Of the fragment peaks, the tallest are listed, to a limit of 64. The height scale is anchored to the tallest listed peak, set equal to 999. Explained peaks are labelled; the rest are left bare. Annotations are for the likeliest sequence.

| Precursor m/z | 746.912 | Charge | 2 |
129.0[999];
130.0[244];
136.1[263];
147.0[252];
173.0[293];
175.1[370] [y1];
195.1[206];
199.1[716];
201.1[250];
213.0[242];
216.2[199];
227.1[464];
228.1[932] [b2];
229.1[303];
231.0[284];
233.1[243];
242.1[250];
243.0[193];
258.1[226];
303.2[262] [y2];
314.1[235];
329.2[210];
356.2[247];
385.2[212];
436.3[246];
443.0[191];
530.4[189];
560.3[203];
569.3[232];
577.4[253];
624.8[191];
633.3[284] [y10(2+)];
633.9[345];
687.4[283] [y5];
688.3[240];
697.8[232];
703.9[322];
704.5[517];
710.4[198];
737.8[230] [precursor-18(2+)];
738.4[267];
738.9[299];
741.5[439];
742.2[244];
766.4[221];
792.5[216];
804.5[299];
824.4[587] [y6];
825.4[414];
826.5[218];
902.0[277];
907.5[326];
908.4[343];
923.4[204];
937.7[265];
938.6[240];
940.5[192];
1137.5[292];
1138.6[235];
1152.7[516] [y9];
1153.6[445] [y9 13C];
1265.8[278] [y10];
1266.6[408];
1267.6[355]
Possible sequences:
1) VQISQLHQE[Methyl]IQR	85%
Mods: methylation on E9; Molecular formula: C64H109N21O20; Monoisotopic mass: 1491.8158 Da; Backbone bonds with an ion: 6 of 11; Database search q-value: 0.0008; Protein: Keratin, type II cytoskeletal 78 (KRT78, Q8N1N4); Location: 327-338; Organism: Homo sapiens; Observed mass: 1491.809 Da; Residues whose order the peaks leave open: V1-Q2, S4-L6, Q8-I10

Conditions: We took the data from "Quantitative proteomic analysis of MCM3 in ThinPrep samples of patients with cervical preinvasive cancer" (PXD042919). Biological source: Homo sapiens. Protein cleavage by trypsin. Fragment masses are of low resolution, good to about 0.5 m/z.